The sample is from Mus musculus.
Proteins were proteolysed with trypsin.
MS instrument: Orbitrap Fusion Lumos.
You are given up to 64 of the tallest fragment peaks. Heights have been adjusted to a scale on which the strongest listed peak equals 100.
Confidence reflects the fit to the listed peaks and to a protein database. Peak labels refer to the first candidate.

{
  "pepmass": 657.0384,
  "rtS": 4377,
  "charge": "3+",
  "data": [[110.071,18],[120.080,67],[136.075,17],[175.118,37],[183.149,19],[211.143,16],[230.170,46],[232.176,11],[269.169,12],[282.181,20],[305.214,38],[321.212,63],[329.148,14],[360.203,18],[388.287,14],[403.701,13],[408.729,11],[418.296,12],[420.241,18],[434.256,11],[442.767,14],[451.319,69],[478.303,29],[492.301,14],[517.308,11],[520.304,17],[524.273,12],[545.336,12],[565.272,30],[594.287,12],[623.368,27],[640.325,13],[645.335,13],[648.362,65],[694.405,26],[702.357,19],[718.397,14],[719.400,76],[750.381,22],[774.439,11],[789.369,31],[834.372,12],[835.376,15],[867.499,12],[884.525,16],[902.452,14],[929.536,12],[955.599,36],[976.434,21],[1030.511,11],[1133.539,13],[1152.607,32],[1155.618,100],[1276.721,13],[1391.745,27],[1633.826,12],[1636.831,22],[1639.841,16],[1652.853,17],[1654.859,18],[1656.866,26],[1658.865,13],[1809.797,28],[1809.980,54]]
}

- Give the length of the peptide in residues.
  Peptide length = 13 residues.

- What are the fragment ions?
  imm(F) (120.080) | internal APL (282.181) | tag ion (305.214) | y1 (451.319) | b2 (520.304) | y3 (623.368) | b3 (648.362) | y4 (694.405) | b4 (719.400) | b6 (929.536)

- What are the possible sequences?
  (+304.21)-SQQAPLAFQAGDK(+304.21)
Estimated confidence: 0.99

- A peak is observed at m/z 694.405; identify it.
  m/z 694.405 is assigned as y4, that is, the last 4 residues (AGDK), charge 1+.